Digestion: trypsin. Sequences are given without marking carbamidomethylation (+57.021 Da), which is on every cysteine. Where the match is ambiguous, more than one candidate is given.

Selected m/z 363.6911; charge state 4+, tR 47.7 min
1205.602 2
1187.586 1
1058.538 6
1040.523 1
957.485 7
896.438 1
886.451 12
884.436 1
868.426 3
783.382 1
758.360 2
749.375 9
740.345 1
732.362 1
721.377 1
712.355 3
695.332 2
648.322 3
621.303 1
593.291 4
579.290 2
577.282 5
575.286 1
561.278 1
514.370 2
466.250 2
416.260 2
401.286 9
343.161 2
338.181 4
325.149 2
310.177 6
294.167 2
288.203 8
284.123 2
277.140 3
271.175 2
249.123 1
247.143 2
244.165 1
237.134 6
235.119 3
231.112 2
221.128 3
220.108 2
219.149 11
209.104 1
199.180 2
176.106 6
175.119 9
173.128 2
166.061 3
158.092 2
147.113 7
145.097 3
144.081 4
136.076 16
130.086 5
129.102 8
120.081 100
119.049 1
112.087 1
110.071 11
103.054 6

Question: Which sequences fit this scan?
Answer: {"FVFTAHRPGEYK": "confident"}

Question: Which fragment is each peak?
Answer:
120.08 → F immonium
136.08 → Y immonium
886.45 → y7
219.15 → a2
110.07 → H immonium
129.10 → y1-H2O
957.49 → y8
147.11 → y1
1058.54 → y9
310.18 → y2
130.09 → y1-NH3
593.29 → y5
221.13 → internal FT-CO
231.11 → internal FT-H2O
284.12 → internal PGE
294.17 → internal HR
247.14 → b2
1205.60 → y10
466.25 → internal TAHR
732.36 → y6-NH3
112.09 → R-NH3 immonium
1040.52 → y9-H2O
209.10 → internal AH
575.29 → y5-H2O
249.12 → internal FT
1187.59 → y10-H2O

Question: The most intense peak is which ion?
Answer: m/z 120.081 is labelled F immonium, which refers to the immonium ion of phenylalanine.

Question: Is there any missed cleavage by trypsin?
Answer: The peptide contains none.

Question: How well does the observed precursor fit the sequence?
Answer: A theoretical m/z of 363.6912 puts the error at -0.3 ppm.